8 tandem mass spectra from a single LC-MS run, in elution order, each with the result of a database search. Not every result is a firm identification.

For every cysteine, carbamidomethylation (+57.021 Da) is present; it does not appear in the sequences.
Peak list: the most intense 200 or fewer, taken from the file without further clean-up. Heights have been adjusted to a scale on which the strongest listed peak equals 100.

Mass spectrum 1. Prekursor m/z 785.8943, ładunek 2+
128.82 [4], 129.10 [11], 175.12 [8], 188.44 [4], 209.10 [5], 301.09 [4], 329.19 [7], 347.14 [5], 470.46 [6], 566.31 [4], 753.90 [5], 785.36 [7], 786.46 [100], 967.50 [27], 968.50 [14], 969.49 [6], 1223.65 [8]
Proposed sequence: M[Oxidation]AQGAKPGEGGQLPGR at M+1
Assignment confidence: fairly confident, 85%
PTMs: oxidation on M1
Bonds covered: 4 of 15
Neutral mass: 1569.774 Da (M+1 peak)
Fragment assignments: y10 at 967.50; y10 13C at 968.50; y1 at 175.12; y13 at 1223.65; y3 at 329.19; b3 at 347.14

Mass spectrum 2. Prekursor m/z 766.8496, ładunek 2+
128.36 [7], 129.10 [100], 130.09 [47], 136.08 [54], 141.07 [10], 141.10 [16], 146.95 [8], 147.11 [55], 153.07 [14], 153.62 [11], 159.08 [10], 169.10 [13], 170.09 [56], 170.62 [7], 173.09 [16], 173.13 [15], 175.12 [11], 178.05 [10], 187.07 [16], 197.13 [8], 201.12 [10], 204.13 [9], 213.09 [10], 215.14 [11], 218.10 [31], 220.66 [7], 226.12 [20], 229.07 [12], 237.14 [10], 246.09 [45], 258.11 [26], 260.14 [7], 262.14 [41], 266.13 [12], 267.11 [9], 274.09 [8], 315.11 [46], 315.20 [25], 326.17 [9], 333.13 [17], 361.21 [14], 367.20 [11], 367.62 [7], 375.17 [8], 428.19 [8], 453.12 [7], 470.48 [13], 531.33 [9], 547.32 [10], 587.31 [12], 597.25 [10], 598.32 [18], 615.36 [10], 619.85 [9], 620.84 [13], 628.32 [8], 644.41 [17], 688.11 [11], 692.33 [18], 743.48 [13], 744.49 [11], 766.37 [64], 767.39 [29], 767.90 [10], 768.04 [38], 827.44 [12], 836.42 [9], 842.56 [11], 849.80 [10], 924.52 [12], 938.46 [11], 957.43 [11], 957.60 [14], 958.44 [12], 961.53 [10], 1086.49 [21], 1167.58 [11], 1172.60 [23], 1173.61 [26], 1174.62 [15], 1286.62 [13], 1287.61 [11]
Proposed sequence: NMSIEHQAMEVDK at M+1
Assignment confidence: confident, 99%
PTMs: none
Bonds covered: 7 of 12
Neutral mass: 1531.685 Da (M+1 peak)
Fragment assignments: y1-H2O at 129.10; y1 at 147.11; y1-NH3 at 130.09; b3-H2O at 315.11; b2 at 246.09; y2 at 262.14; a2 at 218.10; y9 at 1086.49; y6 at 692.33; b3 at 333.13; y3 at 361.21; y11 at 1286.62; b2-NH3 at 229.07; y11 13C at 1287.61; b4-H2O at 428.19

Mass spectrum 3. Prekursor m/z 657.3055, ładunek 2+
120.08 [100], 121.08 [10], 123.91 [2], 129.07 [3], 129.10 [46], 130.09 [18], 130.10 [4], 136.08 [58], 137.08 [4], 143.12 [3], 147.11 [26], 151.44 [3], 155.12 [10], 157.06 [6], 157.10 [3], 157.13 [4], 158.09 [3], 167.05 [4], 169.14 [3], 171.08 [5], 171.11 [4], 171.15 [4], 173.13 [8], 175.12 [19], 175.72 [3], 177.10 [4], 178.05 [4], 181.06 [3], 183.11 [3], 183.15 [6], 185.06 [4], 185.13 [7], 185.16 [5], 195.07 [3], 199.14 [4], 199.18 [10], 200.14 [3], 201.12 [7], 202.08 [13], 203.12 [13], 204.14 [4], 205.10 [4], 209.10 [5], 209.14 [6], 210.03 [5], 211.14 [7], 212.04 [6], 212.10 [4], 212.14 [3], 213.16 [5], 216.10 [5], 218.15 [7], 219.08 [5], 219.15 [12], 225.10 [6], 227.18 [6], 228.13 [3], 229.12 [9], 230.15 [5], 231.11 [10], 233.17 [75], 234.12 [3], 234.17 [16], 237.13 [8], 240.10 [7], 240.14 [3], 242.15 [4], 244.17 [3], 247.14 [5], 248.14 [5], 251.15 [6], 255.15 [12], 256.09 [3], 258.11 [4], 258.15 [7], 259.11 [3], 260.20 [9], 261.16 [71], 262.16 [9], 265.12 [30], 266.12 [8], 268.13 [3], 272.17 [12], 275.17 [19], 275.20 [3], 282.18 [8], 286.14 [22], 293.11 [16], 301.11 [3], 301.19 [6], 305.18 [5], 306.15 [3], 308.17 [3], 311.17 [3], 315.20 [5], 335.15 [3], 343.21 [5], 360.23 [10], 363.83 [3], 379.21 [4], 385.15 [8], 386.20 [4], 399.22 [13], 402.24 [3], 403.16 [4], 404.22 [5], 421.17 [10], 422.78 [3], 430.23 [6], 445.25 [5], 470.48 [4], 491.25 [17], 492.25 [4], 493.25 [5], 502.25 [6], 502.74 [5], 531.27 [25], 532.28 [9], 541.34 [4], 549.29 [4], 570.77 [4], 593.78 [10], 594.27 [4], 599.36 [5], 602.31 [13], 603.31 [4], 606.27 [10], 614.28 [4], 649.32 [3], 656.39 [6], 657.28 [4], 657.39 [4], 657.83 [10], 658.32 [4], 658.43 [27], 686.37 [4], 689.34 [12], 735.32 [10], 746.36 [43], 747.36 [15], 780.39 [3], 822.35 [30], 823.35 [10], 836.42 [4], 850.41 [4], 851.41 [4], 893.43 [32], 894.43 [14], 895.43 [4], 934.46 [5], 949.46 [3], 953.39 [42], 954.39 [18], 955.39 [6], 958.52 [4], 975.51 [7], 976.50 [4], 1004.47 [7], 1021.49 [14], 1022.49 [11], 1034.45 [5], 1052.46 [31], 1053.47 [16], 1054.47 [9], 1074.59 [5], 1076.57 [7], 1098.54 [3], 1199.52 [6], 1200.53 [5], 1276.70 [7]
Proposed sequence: IFVMSEDSEGAK at M+1
Assignment confidence: confident, 99%
PTMs: none
Bonds covered: 11 of 11
Neutral mass: 1312.596 Da (M+1 peak)
Fragment assignments: immonium F at 120.08; a2 at 233.17; b2 at 261.16; y1-H2O at 129.10; y9 at 953.39; y10 at 1052.46; y8 at 822.35; y1 at 147.11; y3 at 275.17; y9 13C at 954.39; y1-NH3 at 130.09; y5 at 491.25; y10 13C at 1053.47; a2 13C at 234.17; internal-FV-CO at 219.15; y8 13C at 823.35; immonium F 13C at 121.08; y6 at 606.27; b3 at 360.23; y7 at 735.32; y10 13C2 at 1054.47; b2 13C at 262.16; y2-NH3 at 201.12; y2 at 218.15; internal-EGA-H2O at 240.10; y3-NH3 at 258.15; y9 13C2 at 955.39; y11 at 1199.52; internal-FV at 247.14; y4 at 404.22; y10-H2O at 1034.45; y11 13C at 1200.53; internal-MS at 219.08; y5 13C at 492.25; y8-NH3^2 at 403.16; internal-EGA at 258.11; y4-H2O at 386.20; internal-GA at 129.07; y2-H2O at 200.14

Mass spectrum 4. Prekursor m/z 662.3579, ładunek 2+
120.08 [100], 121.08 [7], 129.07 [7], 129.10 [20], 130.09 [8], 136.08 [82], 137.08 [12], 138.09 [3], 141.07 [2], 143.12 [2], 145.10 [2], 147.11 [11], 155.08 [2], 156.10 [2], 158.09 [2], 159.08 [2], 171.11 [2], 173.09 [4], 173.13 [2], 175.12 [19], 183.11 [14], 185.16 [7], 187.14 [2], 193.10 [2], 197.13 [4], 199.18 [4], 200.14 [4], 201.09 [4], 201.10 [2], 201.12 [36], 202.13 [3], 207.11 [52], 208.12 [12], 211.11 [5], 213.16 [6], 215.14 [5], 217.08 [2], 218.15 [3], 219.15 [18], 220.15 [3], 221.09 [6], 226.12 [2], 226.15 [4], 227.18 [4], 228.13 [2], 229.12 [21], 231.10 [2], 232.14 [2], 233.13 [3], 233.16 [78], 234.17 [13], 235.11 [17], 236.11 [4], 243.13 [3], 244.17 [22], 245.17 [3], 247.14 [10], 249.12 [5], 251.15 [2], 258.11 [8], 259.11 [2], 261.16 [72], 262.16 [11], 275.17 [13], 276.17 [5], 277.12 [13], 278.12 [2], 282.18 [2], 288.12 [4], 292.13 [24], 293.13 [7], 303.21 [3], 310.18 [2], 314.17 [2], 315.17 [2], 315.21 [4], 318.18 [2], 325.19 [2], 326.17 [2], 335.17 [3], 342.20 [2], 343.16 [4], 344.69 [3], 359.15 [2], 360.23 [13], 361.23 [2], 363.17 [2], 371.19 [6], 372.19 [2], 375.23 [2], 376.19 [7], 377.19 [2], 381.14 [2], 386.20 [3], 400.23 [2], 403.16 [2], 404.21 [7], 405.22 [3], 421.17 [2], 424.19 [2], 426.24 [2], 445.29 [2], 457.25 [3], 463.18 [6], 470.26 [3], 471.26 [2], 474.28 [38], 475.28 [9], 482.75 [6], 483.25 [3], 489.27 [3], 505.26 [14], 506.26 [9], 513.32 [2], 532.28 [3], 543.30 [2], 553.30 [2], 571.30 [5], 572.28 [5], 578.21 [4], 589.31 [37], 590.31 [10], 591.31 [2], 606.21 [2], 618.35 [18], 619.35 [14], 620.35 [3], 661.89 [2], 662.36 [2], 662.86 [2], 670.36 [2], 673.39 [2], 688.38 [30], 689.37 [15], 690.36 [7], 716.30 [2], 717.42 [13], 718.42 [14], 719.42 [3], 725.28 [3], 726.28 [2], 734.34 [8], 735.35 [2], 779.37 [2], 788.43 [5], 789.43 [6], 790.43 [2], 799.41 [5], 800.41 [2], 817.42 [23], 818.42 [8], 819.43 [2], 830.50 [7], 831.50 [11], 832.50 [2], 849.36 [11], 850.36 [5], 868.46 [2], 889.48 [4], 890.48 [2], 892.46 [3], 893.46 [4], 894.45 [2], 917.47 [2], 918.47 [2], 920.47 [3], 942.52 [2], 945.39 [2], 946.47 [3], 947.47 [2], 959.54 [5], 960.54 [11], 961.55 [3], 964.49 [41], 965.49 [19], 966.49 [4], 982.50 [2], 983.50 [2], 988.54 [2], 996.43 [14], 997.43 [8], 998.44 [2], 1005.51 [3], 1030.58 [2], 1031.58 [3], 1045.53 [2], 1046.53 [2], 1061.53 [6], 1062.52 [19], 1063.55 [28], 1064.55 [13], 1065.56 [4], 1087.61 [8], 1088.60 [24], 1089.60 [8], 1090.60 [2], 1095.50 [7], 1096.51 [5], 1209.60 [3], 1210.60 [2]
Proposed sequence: FLVFEVN[Deamidated]GNKR
Assignment confidence: confident, 99%
PTMs: deamidation on N7
Bonds covered: 8 of 10
Neutral mass: 1322.701 Da
Fragment assignments: immonium F at 120.08; a2 at 233.16; b2 at 261.16; y8 at 964.49; y4 at 474.28; y5 at 589.31; internal-EV-CO at 201.12; y6 at 688.38; y9 at 1063.55; y7 at 817.42; internal-EV at 229.12; y8 13C at 965.49; y1 at 175.12; internal-VF-CO at 219.15; a2 13C at 234.17; y9 13C at 1064.55; internal-FE at 277.12; b3 at 360.23; b2 13C at 262.16; internal-VF at 247.14; y5 13C at 590.31; y4 13C at 475.28; y7 13C at 818.42; internal-VFE at 376.19; internal-LV-CO at 185.16; immonium F 13C at 121.08; internal-LV at 213.16; y8^2 at 482.75; internal-FE-CO at 249.12; internal-EV-H2O at 211.11; y7-H2O at 799.41; y5-NH3 at 572.28; y9 13C2 at 1065.56; y8 13C2 at 966.49; y9^2 at 532.28; y6^2 at 344.69; y2 at 303.21; y8-H2O at 946.47; internal-LVFE at 489.27; internal-VF-CO 13C at 220.15; y4-NH3 at 457.25; y8^2 13C at 483.25; internal-EV-CO 13C at 202.13; y8-H2O 13C at 947.47; y7-H2O 13C at 800.41; y5 13C2 at 591.31; internal-FE 13C at 278.12; y1-NH3 at 158.09; y7 13C2 at 819.43; internal-VFE 13C at 377.19; precursor^2 13C at 662.86; b3 13C at 361.23; precursor^2 at 662.36

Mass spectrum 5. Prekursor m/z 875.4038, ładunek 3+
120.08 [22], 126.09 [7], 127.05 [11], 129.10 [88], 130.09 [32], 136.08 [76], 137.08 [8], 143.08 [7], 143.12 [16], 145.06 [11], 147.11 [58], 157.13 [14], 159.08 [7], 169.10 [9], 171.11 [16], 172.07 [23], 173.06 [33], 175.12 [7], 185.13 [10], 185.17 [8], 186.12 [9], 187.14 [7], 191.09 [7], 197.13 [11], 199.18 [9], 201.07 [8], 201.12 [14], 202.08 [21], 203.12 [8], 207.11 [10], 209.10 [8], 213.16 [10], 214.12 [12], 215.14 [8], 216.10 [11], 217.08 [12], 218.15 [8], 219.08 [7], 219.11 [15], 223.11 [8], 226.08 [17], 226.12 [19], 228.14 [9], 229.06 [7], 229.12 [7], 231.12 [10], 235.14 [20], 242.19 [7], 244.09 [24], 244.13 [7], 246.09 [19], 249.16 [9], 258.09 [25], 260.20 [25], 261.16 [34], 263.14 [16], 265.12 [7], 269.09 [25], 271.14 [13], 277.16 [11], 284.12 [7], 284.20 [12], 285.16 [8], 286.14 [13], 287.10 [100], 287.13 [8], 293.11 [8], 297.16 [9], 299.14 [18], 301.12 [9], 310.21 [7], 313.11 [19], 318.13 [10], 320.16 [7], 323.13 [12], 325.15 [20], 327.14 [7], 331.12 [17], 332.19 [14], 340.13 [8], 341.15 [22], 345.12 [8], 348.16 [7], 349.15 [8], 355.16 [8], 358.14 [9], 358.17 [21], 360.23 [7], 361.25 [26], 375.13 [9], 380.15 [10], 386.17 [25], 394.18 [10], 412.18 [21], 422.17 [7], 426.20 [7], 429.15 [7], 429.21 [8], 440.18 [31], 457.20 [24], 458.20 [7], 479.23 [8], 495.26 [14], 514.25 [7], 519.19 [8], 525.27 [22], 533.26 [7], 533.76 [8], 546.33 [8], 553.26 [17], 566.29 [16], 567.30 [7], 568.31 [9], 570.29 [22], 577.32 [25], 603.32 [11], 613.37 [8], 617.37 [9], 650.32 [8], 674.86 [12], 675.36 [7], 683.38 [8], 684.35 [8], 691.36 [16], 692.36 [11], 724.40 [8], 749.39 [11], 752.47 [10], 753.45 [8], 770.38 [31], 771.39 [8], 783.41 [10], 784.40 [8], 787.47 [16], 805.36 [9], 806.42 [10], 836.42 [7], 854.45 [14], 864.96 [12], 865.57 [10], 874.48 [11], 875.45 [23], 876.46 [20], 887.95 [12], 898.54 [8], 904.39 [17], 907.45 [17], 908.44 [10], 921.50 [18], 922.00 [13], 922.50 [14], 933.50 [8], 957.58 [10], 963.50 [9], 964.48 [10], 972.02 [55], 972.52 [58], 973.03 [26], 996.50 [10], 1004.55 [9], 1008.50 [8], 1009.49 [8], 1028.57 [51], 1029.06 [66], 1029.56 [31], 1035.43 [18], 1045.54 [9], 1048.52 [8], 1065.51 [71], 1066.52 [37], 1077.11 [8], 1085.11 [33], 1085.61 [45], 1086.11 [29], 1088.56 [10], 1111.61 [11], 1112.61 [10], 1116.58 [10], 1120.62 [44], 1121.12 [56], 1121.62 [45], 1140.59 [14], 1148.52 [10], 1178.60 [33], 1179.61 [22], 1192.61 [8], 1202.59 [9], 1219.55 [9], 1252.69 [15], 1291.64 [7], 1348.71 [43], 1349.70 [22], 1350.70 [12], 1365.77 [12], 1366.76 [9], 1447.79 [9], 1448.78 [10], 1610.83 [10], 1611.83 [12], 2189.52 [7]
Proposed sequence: GSMDENSEYYVGLIGTHGFAYANK at M+1
Assignment confidence: fairly confident, 95%
PTMs: none
Bonds covered: 14 of 23
Neutral mass: 2623.190 Da (M+1 peak)
Fragment assignments: y1-H2O at 129.10; immonium Y at 136.08; y10 at 1065.51; y1 at 147.11; y13 at 1348.71; y2 at 261.16; y11 at 1178.60; y1-NH3 at 130.09; y7 at 770.38; b3-H2O at 258.09; y13 13C at 1349.70; immonium F at 120.08; y11 13C at 1179.61; internal-ENS-H2O at 313.11; internal-ENS at 331.12; y8 at 907.45; y5 at 566.29; y4 at 495.26; y3 at 332.19; y13 13C2 at 1350.70; internal-GLI at 284.20; y15 13C at 1611.83; y13^2 at 674.86; b2-H2O at 127.05; b2 at 145.06; internal-SEY at 380.15; y14 13C at 1448.78; y15 at 1610.83; y14 at 1447.79; immonium Y 13C at 137.08; y7 13C at 771.39; internal-YAN at 349.15; y14^2 at 724.40; y9 at 1008.50; y9 13C at 1009.49; y13^2 13C at 675.36; y2-NH3 at 244.13; internal-YVG at 320.16; y10^2 at 533.26; internal-YYV at 426.20

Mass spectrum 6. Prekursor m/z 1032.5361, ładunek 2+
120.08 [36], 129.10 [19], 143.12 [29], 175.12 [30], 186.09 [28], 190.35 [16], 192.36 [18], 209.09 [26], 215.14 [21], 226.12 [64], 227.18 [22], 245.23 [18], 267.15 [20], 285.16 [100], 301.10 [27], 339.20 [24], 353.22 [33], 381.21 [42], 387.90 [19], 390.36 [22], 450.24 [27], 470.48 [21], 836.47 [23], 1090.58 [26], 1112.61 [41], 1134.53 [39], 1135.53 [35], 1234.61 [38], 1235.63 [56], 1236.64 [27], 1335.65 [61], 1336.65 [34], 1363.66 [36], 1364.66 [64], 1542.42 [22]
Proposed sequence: QGVISTIEGSGEINQVFQR at M+2
Assignment confidence: fairly confident, 90%
PTMs: none
Bonds covered: 7 of 18
Neutral mass: 2063.058 Da (M+2 peak)
Fragment assignments: b3 at 285.16; y12 13C at 1364.66; b4-NH3 at 381.21; y11 at 1234.61; y12 at 1363.66; immonium F at 120.08; y1 at 175.12; b2 at 186.09; y3 at 450.24; y9 at 1090.58; b3-H2O at 267.15

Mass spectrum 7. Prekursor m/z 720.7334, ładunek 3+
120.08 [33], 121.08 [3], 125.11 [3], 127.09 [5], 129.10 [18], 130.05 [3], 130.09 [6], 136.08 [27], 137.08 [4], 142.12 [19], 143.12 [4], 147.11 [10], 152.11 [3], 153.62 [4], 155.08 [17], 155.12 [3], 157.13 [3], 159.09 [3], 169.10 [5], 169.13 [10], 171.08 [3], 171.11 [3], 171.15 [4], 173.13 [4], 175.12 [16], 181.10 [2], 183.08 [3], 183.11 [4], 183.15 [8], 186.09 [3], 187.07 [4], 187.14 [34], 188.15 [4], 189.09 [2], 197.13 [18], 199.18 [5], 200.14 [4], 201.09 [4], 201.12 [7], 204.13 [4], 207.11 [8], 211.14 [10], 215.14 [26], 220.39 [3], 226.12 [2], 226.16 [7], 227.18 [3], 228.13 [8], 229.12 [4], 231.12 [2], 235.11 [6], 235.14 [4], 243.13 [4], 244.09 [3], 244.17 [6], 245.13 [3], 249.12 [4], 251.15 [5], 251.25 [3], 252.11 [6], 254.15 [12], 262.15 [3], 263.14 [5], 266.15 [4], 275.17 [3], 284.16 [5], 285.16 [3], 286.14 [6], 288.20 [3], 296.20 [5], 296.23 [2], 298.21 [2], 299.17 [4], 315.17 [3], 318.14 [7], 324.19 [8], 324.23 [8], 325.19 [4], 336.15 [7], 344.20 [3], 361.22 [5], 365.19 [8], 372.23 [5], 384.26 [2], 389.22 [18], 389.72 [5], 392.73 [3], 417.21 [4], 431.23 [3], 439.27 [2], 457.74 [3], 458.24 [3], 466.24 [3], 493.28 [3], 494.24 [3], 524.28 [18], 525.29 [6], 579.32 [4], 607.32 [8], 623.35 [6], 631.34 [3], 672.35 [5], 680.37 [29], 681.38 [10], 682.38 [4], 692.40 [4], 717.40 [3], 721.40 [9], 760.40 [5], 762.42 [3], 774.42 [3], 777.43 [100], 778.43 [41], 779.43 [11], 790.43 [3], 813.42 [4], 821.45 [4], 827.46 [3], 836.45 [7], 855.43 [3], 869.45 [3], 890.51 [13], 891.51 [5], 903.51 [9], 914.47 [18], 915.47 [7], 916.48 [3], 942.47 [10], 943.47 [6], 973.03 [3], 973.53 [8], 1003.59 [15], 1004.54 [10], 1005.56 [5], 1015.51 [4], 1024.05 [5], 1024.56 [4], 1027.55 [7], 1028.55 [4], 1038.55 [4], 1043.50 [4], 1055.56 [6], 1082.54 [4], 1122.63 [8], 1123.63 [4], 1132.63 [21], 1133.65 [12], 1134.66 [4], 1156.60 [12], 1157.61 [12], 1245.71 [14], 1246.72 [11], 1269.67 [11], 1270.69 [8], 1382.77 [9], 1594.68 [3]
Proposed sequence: ITSFTINHLELLPGVYVSR at M+1
Assignment confidence: confident, 99%
PTMs: none
Bonds covered: 13 of 18
Neutral mass: 2159.178 Da (M+1 peak)
Fragment assignments: b7 at 777.43; b7 13C at 778.43; a2 at 187.14; immonium F at 120.08; y6 at 680.37; immonium Y at 136.08; b2 at 215.14; y10 at 1132.63; b2-H2O at 197.13; y4 at 524.28; y7^2 at 389.22; b8 at 914.47; internal-PG at 155.08; y1 at 175.12; y9 at 1003.59; y11 at 1245.71; y8 at 890.51; internal-PGV at 254.15; b10 at 1156.60; b10 13C at 1157.61; b11 at 1269.67; y11 13C at 1246.72; b7 13C2 at 779.43; y6 13C at 681.38; internal-LP at 211.14; b12 at 1382.77; y17^2 13C at 973.53; internal-INH at 365.19; internal-LLP at 324.23; internal-IN at 228.13; internal-LP-CO at 183.15; internal-SF-CO at 207.11; b9 at 1027.55; b8 13C at 915.47; internal-TSF-H2O at 318.14; internal-TSF at 336.15; internal-SF at 235.11; y5 at 623.35; internal-NH at 252.11; y4 13C at 525.29; b3-H2O at 284.16; internal-HL at 251.15; internal-VY at 263.14; y8 13C at 891.51; y3 at 361.22; internal-PG-CO at 127.09; internal-LL-CO at 199.18; y7^2 13C at 389.72; internal-LE at 243.13; internal-VY-CO at 235.14; internal-IN-CO at 200.14; internal-PGVY at 417.21; a2 13C at 188.15; y6 13C2 at 682.38; internal-FT at 249.12; b9 13C at 1028.55; immonium Y 13C at 137.08; internal-TS-H2O at 171.08; y17^2 at 973.03; y2 at 262.15; immonium F 13C at 121.08; internal-LL at 227.18; internal-NHLE at 494.24; b8^2 13C at 458.24; b4-H2O at 431.23; y2-NH3 at 245.13; y3-NH3 at 344.20; b8^2 at 457.74; internal-HLEL at 493.28; internal-TS at 189.09

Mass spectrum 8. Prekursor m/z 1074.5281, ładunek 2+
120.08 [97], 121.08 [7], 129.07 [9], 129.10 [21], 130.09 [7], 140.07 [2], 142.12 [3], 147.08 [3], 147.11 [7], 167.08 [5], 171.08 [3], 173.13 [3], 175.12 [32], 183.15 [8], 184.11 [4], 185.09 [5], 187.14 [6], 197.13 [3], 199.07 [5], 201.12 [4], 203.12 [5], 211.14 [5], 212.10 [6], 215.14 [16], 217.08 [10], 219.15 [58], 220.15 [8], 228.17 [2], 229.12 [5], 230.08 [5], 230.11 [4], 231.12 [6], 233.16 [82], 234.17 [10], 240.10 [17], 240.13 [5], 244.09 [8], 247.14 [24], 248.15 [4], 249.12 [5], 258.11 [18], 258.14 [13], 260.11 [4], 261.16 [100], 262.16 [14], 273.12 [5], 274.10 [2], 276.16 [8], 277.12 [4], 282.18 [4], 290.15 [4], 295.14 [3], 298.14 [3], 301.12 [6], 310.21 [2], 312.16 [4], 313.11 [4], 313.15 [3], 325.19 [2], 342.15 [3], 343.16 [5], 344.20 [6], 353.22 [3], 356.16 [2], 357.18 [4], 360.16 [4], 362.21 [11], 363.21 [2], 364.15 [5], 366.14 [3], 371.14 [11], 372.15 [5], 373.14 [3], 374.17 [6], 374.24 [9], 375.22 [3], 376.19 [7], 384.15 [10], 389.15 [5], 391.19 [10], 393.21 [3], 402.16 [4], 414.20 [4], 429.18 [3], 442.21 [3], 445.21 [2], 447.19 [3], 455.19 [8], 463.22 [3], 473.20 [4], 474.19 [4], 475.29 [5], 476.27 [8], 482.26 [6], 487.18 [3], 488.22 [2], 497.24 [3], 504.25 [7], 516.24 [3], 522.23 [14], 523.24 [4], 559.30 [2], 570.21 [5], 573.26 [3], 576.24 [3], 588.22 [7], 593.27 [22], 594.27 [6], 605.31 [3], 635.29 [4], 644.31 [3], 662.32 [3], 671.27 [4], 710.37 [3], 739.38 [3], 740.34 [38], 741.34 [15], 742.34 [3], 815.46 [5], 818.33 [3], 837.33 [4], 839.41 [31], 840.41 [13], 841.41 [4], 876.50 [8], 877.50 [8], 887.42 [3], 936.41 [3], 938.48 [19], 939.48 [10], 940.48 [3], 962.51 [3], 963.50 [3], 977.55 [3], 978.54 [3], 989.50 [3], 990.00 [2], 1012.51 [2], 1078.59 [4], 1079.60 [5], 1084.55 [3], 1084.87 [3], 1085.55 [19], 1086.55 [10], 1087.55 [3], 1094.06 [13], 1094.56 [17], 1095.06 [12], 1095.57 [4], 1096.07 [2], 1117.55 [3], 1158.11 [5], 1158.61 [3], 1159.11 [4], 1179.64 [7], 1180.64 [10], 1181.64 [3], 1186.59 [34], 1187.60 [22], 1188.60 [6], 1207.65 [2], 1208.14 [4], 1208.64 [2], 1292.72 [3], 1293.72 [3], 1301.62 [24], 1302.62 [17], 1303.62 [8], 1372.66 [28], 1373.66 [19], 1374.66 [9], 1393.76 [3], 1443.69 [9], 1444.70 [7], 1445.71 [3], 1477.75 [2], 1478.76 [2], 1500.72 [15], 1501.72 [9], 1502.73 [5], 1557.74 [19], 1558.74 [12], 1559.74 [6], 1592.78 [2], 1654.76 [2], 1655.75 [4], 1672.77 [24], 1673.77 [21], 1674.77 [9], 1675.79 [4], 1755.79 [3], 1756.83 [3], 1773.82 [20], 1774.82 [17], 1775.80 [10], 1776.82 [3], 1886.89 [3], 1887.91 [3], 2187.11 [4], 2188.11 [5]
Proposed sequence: unassigned
Neutral mass: 2147.042 Da

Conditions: A chain-elongating enrichment culture dominated by Clostridium kluyveri was grown in batch bioreactors with ethanol as the only substrate (or with added acetate or butyrate) to test whether the catabolic stoichiometry shifts, for example to direct ethanol-to-hexanoate conversion. Whole-cell shotgun proteomics compared biomass from the inoculum with samples taken at the start of later metabolic phases of the ethanol-only batch, each injected in technical replicate. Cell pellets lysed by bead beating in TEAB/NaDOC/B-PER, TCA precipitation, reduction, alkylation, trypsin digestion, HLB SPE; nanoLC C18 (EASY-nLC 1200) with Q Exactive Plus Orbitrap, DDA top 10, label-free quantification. Proteolysis was carried out with trypsin. Frag. method: HCD.